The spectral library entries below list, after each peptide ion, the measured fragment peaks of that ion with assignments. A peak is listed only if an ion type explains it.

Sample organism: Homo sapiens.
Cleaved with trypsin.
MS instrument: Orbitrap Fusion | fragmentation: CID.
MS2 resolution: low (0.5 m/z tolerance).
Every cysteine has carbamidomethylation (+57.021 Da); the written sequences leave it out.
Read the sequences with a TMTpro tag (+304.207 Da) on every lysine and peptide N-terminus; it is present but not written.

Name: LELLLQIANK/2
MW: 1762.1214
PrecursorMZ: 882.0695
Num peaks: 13
451.3 26 y1
636.4 60 y3
637.6 25 y3 M+1
660.4 20 b3
749.4 47 y4
773.5 44 b4
873.5 100 prec-H2O^2+
990.7 56 y6
991.6 29 y6 M+1
1014.8 58 b6
1103.7 24 y7
1127.8 41 b7
1345.9 38 y9
Probability: 99%